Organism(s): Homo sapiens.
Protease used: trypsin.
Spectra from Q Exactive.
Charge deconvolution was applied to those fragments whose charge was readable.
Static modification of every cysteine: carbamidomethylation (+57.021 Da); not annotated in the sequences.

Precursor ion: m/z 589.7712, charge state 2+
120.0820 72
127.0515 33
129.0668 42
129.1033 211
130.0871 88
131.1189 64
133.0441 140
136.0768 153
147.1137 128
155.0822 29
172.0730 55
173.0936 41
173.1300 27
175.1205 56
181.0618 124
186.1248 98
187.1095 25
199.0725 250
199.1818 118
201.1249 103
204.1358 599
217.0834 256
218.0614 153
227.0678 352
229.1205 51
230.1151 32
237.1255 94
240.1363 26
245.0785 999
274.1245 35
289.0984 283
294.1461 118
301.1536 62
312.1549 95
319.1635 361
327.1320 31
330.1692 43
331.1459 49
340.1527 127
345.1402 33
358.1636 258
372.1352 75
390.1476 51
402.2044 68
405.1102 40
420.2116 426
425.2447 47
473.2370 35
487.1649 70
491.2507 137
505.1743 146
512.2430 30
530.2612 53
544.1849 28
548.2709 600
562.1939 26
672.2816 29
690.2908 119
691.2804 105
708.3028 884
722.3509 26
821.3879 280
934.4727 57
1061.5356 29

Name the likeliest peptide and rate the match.
* EDLLCGATDGK (confidence 99%)

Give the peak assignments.
int(GA) (129.07), y1-H2O (129.10), y1-NH3 (130.09), Imm-C(cam) (133.04), y1 (147.11), int(AT-H2O) (155.08), int(AT) (173.09), y2-H2O (186.12), y2-NH3 (187.11), int(DL-CO) (201.12), y2 (204.14), a2 (217.08), int(CG) (218.06), b2-H2O (227.07), int(DL) (229.12), int(GAT) (230.12), y5-H2O++ (237.13), b2 (245.08), int(LC) (274.12), int(CGA) (289.10), y3-H2O (301.15), y3 (319.16), a3 (330.17), int(LCG) (331.15), b3-H2O (340.15), int(GATD) (345.14), b3 (358.16), int(CGAT) (390.15), y4-H2O (402.20), y4 (420.21), y5-H2O (473.24), y5 (491.25), y6-H2O (530.26), y6 (548.27), y7-H2O (690.29), y7-NH3 (691.28), y7 (708.30), y8 (821.39), y9 (934.47)